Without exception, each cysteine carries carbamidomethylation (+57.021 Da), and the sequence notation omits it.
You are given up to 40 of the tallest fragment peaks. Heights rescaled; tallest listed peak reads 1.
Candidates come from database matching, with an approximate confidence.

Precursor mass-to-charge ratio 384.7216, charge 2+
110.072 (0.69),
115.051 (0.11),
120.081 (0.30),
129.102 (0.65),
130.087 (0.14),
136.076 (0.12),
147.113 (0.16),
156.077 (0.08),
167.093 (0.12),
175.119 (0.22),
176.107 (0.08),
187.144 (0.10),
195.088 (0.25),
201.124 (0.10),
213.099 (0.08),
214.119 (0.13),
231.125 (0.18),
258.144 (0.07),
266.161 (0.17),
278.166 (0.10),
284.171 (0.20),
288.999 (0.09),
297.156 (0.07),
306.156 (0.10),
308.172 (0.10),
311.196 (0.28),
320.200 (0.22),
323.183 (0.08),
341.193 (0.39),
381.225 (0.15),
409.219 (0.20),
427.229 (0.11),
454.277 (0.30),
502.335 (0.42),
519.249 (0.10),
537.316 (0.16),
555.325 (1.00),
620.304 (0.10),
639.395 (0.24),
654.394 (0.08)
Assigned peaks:
y1	147.113
y2	284.171
y3	341.193
y4	454.277
y5	555.325
y5++	278.166
y6	654.394
b2	115.051
b3	214.119
y1-H2O	129.102
y1-NH3	130.087
y2-H2O	266.161
y3-H2O	323.183
y5-H2O	537.316
b4-H2O	297.156
int GH-CO	167.093
int GH	195.088
int VT	201.124
int GVT	258.144
int LGH	308.172
int TLGH	409.219
immonium H	110.072
Candidates:
#1 GGVTLGHK - confident, 99%
Molecular formula: C33H57N11O10
Calculated monoisotopic mass: 767.4290 Da
Precursor error: -0.4 ppm
Matched intensity: 64%
Cleavages seen: 6 of 7
Source protein: Sorbitol dehydrogenase (SORD, Q00796)
Protein positions: 168-175
Order taken from the database: none

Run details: The sample derives from Homo sapiens. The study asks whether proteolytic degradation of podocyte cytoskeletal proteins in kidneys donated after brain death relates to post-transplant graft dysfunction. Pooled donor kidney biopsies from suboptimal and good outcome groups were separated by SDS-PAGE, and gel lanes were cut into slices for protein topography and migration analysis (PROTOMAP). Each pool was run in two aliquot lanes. Sample details: run type: fraction series; material: kidney cortex biopsy, pooled; fraction: gel slice 16. The digestion used trypsin. Data acquired on Q Exactive HF.